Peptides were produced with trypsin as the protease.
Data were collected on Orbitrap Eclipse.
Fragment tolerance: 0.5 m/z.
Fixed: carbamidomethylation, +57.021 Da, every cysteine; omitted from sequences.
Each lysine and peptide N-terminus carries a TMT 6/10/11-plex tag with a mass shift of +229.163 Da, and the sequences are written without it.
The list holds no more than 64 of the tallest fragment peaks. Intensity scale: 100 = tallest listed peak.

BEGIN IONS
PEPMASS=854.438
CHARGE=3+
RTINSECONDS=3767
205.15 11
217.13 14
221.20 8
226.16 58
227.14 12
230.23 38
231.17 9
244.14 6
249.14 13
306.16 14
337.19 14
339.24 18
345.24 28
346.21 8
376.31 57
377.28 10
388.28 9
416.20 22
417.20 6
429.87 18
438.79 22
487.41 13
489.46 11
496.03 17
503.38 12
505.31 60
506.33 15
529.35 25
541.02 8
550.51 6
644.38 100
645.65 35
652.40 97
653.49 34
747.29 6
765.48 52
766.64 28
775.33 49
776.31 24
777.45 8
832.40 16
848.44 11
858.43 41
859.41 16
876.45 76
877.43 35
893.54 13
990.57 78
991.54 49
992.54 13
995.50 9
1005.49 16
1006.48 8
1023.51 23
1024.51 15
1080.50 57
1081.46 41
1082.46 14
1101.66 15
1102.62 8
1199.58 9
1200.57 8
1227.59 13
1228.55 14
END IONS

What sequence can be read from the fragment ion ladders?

The precursor at m/z 854.438, charge 3+, has a neutral mass of 2560.292 Da.

y series from the C-terminal end, starting value H2O + H+ (19.018):
y1 376.31: +357.29 = K(+229.16)
y2 505.31: +129.00 = E
y3 652.40: +147.09 = F
y4 765.48: +113.08 = L/I
y5 893.54: +128.06 = Q
y6 990.57: +97.03 = P
The gap from the last y ion to the whole peptide (MH+) is 1570.73, which corresponds to a gap that this step does not resolve

Reading from the N-terminal end, the b series starts at a proton (1.007):
b1 345.24: +344.23 = D with the terminal +229.16
b2 416.20: +70.96 = A
b3 529.35: +113.15 = L/I
b4 644.38: +115.03 = D
b5 775.33: +130.95 = M
b6 876.45: +101.12 = T
b7 1023.51: +147.06 = F
b8 1080.50: +56.99 = G
b9 1227.59: +147.09 = F

The complement of y 990.57 lies 344.15 from b 1227.59: a gap that this step does not resolve

Partial sequence: DALDMTFGF[gap 344.15]PQLFEK. Read L as L or I.

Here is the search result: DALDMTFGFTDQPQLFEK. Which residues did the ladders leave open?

- TDQ: calculated 344.133, observed 344.15
Calculated mass 2560.293 Da; observed 2560.292 Da.

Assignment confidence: 99%
Fragment annotation: 244.14 -> y2-H2O++; 345.24 -> b1; 376.31 -> y1; 377.28 -> y1 13C; 388.28 -> a2; 416.20 -> b2; 417.20 -> b2 13C; 496.03 -> y6++; 505.31 -> y2; 506.33 -> y2 13C; 529.35 -> b3; 541.02 -> b8++; 644.38 -> b4; 652.40 -> y3; 653.49 -> y3 13C; 765.48 -> y4; 766.64 -> y4 13C; 775.33 -> b5; 776.31 -> b5 13C; 858.43 -> b6-H2O; 859.41 -> b6-H2O 13C; 876.45 -> b6; 877.43 -> b6 13C; 893.54 -> y5; 990.57 -> y6; 991.54 -> y6 13C; 995.50 -> a7; 1005.49 -> b7-H2O; 1006.48 -> b7-H2O 13C; 1023.51 -> b7; 1024.51 -> b7 13C; 1080.50 -> b8; 1081.46 -> b8 13C; 1101.66 -> y7-NH3; 1102.62 -> y7-NH3 13C; 1227.59 -> b9